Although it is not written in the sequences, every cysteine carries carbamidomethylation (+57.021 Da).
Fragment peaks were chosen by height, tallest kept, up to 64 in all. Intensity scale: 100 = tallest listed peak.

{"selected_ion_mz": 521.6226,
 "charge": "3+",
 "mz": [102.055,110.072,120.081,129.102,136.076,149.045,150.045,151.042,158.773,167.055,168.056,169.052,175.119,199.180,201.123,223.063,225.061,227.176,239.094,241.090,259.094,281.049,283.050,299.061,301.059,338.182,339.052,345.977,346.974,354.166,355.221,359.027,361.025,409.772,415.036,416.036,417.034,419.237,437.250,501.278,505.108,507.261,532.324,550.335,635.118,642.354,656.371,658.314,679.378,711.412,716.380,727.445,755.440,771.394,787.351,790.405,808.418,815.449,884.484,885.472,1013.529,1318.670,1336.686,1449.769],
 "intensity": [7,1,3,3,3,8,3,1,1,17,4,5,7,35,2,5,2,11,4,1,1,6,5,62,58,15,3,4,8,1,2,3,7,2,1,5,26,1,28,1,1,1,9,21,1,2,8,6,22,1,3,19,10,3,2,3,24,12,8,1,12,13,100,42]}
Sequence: LIGRDTVEEIVYR
Assignment confidence: 99%
PTMs: none
Molecular formula: C69H115N19O22
Monoisotopic mass: 1561.8464 Da
Error: -0.3 ppm
Explained intensity: 59%
Backbone bonds with an ion: 9 of 12
From protein: Chromodomain-helicase-DNA-binding protein 1-like (CHD1L, Q86WJ1)
Protein positions: 469-481
Protein's organism: Homo sapiens
Labelled peaks: 175.119 -> y(1), 338.182 -> y(2), 437.250 -> y(3), 550.335 -> y(4), 679.378 -> y(5), 808.418 -> y(6), 1336.686 -> y(11), 1449.769 -> y(12), 227.176 -> b(2), 656.371 -> b(6), 755.440 -> b(7), 884.484 -> b(8), 1013.529 -> b(9), 419.237 -> y(3)-H2O, 532.324 -> y(4)-H2O, 790.405 -> y(6)-H2O, 1318.670 -> y(11)-H2O, 716.380 -> y(12)-H2O^2, 199.180 -> a(2), 727.445 -> a(7), 201.123 -> internal-TV, 259.094 -> internal-EE, 102.055 -> E immonium, 136.076 -> Y immonium

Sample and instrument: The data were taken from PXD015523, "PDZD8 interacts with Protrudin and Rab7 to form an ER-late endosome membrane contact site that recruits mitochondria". The sample material stems from Homo sapiens. The sample: strain: HCT116; material: cells; treatment: DSP crosslinking; extract: immunoprecipitation, on-bead tryptic digest. Proteolysis was carried out with trypsin. Instrument = Q Exactive Plus. Fragment m/z values are singly charged equivalents where a charge could be assigned, and as recorded otherwise.